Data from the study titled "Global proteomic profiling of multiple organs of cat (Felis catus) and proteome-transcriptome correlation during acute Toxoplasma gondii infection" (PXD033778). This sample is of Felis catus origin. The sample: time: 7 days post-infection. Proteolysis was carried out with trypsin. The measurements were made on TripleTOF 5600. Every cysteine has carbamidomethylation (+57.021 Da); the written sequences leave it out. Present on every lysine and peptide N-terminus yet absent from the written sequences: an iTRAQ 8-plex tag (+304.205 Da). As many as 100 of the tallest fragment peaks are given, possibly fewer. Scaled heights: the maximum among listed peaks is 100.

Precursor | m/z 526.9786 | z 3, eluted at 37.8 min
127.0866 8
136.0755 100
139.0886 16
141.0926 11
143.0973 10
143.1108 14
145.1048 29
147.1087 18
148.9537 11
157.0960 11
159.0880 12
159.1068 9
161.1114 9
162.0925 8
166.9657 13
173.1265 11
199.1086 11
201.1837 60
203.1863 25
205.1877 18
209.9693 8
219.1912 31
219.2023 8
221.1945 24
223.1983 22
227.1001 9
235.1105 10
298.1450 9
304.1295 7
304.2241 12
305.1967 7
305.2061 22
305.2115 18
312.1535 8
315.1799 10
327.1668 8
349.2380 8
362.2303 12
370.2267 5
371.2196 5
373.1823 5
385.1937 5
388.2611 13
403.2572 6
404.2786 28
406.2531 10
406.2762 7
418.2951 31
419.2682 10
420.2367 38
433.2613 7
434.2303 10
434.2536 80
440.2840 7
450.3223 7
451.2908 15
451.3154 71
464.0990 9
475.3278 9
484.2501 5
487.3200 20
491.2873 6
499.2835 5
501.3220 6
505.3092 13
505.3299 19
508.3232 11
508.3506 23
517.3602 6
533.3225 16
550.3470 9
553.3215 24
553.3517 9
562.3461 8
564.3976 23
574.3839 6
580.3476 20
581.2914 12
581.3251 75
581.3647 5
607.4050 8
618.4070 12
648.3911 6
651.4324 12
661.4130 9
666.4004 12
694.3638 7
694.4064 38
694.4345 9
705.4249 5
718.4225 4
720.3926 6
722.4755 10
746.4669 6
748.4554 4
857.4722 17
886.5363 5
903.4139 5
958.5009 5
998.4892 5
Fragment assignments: imm(Y) = 136.0755; tag ion = 305.2115; a1 = 406.2531; b1 = 434.2536; y1 = 451.3154; a2 = 553.3215; y2 = 564.3976; b2 = 581.3251; y3 = 651.4324; a3 = 666.4004; b3 = 694.4064; y4 = 722.4755; b4 = 857.4722
Candidate: EFIYASLK
Match confidence: secure
Modified residues: only the fixed ones; Elemental formula: C61[13C]14H119N15[15N]2O19; Cleavages seen: 7 of 7; Source protein: Exocyst complex component (EXOC6, A0ABI7XH93); Precursor neutral mass: 1577.914 Da; Order not fixed by the main ion series: none